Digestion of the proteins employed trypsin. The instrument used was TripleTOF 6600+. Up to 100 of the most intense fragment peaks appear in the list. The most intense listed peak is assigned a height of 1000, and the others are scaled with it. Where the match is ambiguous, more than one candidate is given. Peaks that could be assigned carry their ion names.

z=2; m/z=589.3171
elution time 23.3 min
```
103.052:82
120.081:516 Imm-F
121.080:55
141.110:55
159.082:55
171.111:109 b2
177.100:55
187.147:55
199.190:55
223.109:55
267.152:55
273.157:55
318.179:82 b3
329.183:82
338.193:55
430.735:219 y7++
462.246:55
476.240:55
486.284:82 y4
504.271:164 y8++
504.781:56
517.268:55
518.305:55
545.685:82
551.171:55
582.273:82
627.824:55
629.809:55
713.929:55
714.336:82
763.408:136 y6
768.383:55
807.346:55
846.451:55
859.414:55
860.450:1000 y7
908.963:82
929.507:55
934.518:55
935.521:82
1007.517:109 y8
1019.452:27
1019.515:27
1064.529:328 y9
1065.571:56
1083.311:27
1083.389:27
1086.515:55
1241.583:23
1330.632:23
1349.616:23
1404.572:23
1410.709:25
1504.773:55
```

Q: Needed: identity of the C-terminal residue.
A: K, lysine.

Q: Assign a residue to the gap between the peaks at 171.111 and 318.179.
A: Gap 147.068: phenylalanine (F), residue mass 147.068.

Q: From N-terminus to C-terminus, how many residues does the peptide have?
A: The peptide has 10 residues.

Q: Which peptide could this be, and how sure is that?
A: {"IGFPYNPELK": "very strong"}

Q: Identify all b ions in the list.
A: b2 and b3.